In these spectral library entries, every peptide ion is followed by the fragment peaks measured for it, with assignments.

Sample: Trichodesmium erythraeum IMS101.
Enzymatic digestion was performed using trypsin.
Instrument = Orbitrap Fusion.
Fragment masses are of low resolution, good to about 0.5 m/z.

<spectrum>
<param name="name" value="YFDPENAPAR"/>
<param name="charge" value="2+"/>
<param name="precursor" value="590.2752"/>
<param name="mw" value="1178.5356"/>
<masses>136.11 147.10 173.09 175.17 183.19 185.12 199.10 201.17 227.13 238.10 263.12 283.12 284.18 296.09 311.16 312.16 324.19 326.17 341.15 342.18 343.21 343.51 344.11 377.62 378.11 411.20 412.08 414.26 415.21 416.35 425.81 426.28 432.30 435.23 449.64 511.19 528.26 529.33 543.72 545.20 572.31 581.24 618.31 657.35 658.30 663.25 667.29 675.37 694.35 736.36 737.37 738.35 753.91 754.41 754.91 755.39 756.40 851.46 852.53 861.43 869.40 870.43 1016.53 1017.55</masses>
<heights>33 3 2 4 2 4 4 3 3 2 2 33 5 1 7 2 2 5 4 3 8 2 3 9 4 2 2 6 2 2 2 4 2 3 2 2 19 5 2 2 2 2 2 9 2 2 2 2 2 2 5 2 3 100 6 33 4 2 2 1 22 9 2 2</heights>
<ann>"" "" "" "y1" "" "" "" "" "" "" "" "a2" "" "" "b2" "" "" "y3-17" "" "" "y3" "" "" "y7^2" "" "" "" "y4" "y4 13C" "" "" "b3" "" "y8^2" "" "" "y5" "y5 13C" "" "" "" "" "" "y6" "y6 13C" "" "" "" "" "" "y7-17" "" "" "y7" "" "" "" "" "" "" "y8" "y8 13C" "y9" ""</ann>
</spectrum>
Estimated confidence: 99%

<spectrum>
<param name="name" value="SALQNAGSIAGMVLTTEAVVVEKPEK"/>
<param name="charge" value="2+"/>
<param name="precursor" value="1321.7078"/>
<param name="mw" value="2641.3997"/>
<masses>227.10 240.12 242.08 272.19 297.10 312.12 314.13 341.13 354.18 355.15 356.17 357.15 373.16 400.24 426.22 427.25 455.20 456.12 483.30 497.27 498.18 501.35 502.25 514.25 551.23 566.23 567.30 568.20 569.25 573.20 582.27 583.26 585.27 597.29 601.33 612.34 615.28 630.34 631.35 642.36 694.38 711.33 712.35 729.36 730.40 755.45 758.38 780.34 785.40 803.39 828.46 829.51 874.45 878.38 1127.56 1228.60 1329.70 1330.64 1442.82 1443.69 1541.82 1730.82 1800.85 1801.88</masses>
<heights>27 22 30 38 22 21 21 21 24 21 38 24 100 24 21 24 21 23 20 51 27 45 34 20 19 22 24 66 18 19 18 40 48 22 31 20 18 44 21 20 19 30 30 74 34 18 20 20 18 18 71 25 34 21 18 27 32 31 25 26 20 27 21 33</heights>
<ann>"" "" "" "b3" "" "" "" "" "" "" "y3-17" "" "y3" "b4" "" "" "" "" "y4-18" "b5-17" "" "y4" "" "b5" "" "" "b6-18" "b6-17" "b6-17 13C" "" "" "" "b6" "" "" "y5-18" "" "y5" "y5 13C" "b7" "" "b8-18" "b8-17 or y6-17" "y6 or b8" "" "" "" "" "" "" "y7" "y7 13C" "" "" "y10" "y11" "y12" "y12 13C" "y13" "y13 13C" "y14" "" "y17" ""</ann>
</spectrum>
Estimated confidence: 99%

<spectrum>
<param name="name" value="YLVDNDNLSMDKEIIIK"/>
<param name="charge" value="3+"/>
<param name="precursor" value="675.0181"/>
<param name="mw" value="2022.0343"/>
<masses>129.20 130.17 136.12 137.16 147.13 169.10 181.17 185.16 199.12 215.12 230.04 249.13 250.15 260.23 277.12 278.21 344.11 345.14 373.26 374.26 444.16 459.15 486.32 487.28 539.27 555.18 558.18 572.21 573.24 574.22 591.25 599.28 615.32 637.23 671.32 704.35 705.31 730.30 743.49 744.48 767.33 817.37 818.33 824.42 824.93 825.40 858.45 865.36 874.46 874.92 930.58 931.47 935.47 936.56 937.35 989.51 990.56 1076.57 1077.53 1078.56 1163.45 1189.66 1261.48 1262.51</masses>
<heights>9 10 100 12 17 8 6 9 6 6 10 78 15 21 27 9 7 6 10 6 8 8 11 7 8 6 6 8 8 6 11 9 8 6 6 15 12 8 8 6 11 15 8 9 12 10 7 9 13 9 7 11 8 6 6 10 9 28 20 9 6 10 9 8</heights>
<ann>"" "" "imm Y" "" "y1" "" "" "" "" "" "" "a2" "" "y2" "b2" "" "" "" "y3" "" "" "" "y4" "" "y9^2" "" "" "" "" "" "" "" "y5" "" "" "" "" "" "y6" "" "y13^2" "" "" "y14^2" "" "" "y7" "" "" "" "" "" "" "" "" "y8" "" "y9" "y9 13C" "" "" "y10" "" ""</ann>
</spectrum>
Estimated confidence: 99%

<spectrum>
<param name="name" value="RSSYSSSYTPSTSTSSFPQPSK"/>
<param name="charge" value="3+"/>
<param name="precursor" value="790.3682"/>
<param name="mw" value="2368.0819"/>
<masses>136.08 226.12 234.16 268.12 286.14 331.16 332.21 360.10 442.18 456.23 494.20 510.14 510.69 556.31 557.32 581.30 614.07 650.33 668.28 669.37 675.84 703.38 704.47 727.31 728.38 737.34 738.32 755.29 756.34 757.33 759.42 768.29 781.82 877.46 878.45 890.37 891.41 892.33 918.38 919.35 920.34 975.39 976.39 978.45 979.46 991.49 992.43 993.39 1001.38 1002.43 1019.41 1020.41 1021.46 1065.50 1066.50 1166.58 1203.54 1204.45 1253.55 1254.59 1315.60 1350.64 1351.62 1352.64</masses>
<heights>36 26 16 20 10 100 23 12 9 8 8 10 9 90 37 10 8 8 15 9 10 19 8 11 8 31 19 50 25 8 12 14 10 33 17 28 23 8 61 37 11 38 24 19 15 49 42 15 10 15 87 68 30 16 18 16 8 8 11 11 9 23 26 10</heights>
<ann>"imm Y" "b2-18" "y2" "" "" "y3 or b3" "" "" "y4-17" "" "b4" "b9^2" "" "y5" "y5 13C" "b5" "" "b6-18" "b6" "" "y13^2" "y6" "y6 13C" "a7" "" "b7-18" "" "b7" "b7 13C" "" "" "" "b15-17^2 or b15-18^2" "y8" "y8 13C" "a8" "" "" "b8" "b8 13C" "" "" "" "y9" "y9 13C" "" "" "" "b9-18" "b9-17" "b9" "b9 13C" "" "y10" "" "y11" "b11" "" "y12" "" "" "y13" "" ""</ann>
</spectrum>
Estimated confidence: 99%

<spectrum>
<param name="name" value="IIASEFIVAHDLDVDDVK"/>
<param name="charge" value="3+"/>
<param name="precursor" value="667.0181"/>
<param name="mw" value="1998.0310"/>
<masses>129.05 130.24 147.11 149.07 159.10 185.12 199.12 200.10 217.18 225.07 227.16 228.23 246.15 261.18 270.06 272.18 277.13 282.03 285.03 288.16 340.98 342.06 355.06 356.02 358.92 359.42 359.99 361.13 364.08 389.20 429.13 435.13 436.20 520.24 528.18 530.17 548.25 568.70 574.22 574.79 575.26 617.28 651.27 655.27 754.36 803.44 804.38 810.35 851.89 881.35 882.36 887.42 918.39 919.47 1050.51 1051.45 1055.44 1056.44 1126.54 1127.57 1147.55 1225.49 1226.59 1528.65</masses>
<heights>10 12 20 14 11 11 73 13 13 10 27 10 18 11 15 11 10 9 20 17 60 17 35 11 100 11 29 14 15 9 33 27 9 12 10 12 17 13 21 15 15 19 11 13 13 16 12 26 10 11 9 9 12 9 10 16 27 16 28 24 12 22 27 10</heights>
<ann>"y1-18" "" "y1" "" "" "" "a2" "" "" "" "b2" "" "y2" "" "" "" "" "" "" "y5^2" "" "" "" "" "" "" "" "" "" "" "" "" "" "" "y9^2" "" "" "" "" "" "y5" "" "" "b12^2" "" "y7" "" "" "y15^2" "" "" "y16^2" "y8" "" "" "" "y9" "y9 13C" "y10" "y10 13C" "" "y11" "" ""</ann>
</spectrum>
Estimated confidence: 99%